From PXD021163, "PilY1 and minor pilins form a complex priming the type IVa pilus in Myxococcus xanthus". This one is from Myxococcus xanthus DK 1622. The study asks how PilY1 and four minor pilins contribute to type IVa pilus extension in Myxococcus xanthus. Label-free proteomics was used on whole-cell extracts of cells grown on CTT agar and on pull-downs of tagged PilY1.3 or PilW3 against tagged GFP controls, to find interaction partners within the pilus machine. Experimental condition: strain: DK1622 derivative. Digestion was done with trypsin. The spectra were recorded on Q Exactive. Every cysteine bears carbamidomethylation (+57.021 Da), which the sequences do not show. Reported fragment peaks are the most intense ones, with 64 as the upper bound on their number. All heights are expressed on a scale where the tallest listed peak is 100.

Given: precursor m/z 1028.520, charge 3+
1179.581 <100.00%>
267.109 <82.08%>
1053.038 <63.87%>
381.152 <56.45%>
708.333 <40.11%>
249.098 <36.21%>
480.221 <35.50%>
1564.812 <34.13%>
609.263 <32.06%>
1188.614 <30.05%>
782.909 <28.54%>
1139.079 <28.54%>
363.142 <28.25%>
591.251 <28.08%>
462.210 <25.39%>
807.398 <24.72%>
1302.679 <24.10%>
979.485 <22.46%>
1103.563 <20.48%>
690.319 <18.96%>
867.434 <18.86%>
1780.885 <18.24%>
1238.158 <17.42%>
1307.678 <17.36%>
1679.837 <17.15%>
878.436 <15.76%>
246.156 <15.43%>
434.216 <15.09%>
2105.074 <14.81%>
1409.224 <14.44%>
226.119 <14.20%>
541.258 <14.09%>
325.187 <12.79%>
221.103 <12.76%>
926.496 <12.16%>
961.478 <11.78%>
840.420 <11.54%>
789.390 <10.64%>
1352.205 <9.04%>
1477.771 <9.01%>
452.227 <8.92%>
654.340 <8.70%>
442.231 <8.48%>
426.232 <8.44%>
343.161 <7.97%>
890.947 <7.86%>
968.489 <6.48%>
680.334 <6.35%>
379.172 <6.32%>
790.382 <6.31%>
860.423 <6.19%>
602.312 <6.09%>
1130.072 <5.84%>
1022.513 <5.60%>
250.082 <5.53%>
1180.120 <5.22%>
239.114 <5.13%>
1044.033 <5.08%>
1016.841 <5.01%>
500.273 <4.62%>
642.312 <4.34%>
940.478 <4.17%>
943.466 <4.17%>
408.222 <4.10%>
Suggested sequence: EHNVEVVATPQVTN[Deamidated]SGLKPNTPFTFEAR, very strong
Calculated mass: 3082.5360 Da
Matched intensity: 92%
Protein: Trigger factor (tig, Q1DAT1)
Protein positions: 81-108
Residues whose order the peaks leave open: E1-H2, P10-Q11, G16-L17, P19-N20, P22-E26, A27-R28
Ion assignments: {"1179.58": "y_10", "267.11": "b_2", "1053.04": "y_19^2", "381.15": "b_3", "708.33": "b_6", "249.10": "b_2-18", "480.22": "b_4", "1564.81": "y_14", "609.26": "b_5", "1188.61": "y_22^2", "782.91": "y_14^2", "1139.08": "y_21^2", "363.14": "b_3-18", "591.25": "b_5-18", "462.21": "b_4-18", "807.40": "b_7", "1302.68": "y_24^2", "979.49": "b_9", "1103.56": "y_20^2", "690.32": "b_6-18", "867.43": "y_7", "1780.89": "y_16", "1238.16": "y_23^2", "1307.68": "y_11", "1679.84": "y_15", "878.44": "b_8", "246.16": "y_2", "2105.07": "y_19", "1409.22": "y_26^2", "226.12": "int. PQ", "541.26": "int. PQVTN[Deamidated]", "325.19": "int. PQV", "961.48": "b_9-18", "840.42": "y_15^2", "789.39": "b_7-18", "1352.21": "y_25^2", "1477.77": "y_13", "452.23": "a_4", "654.34": "y_11^2", "442.23": "int. NVEV", "426.23": "int. TPQV", "343.16": "int. NVE", "890.95": "y_16^2", "968.49": "y_8", "680.33": "a_6", "860.42": "b_8-18", "1130.07": "y_21-18^2", "1022.51": "parent-18^3", "239.11": "a_2", "1044.03": "y_19-18^2", "940.48": "y_17^2"}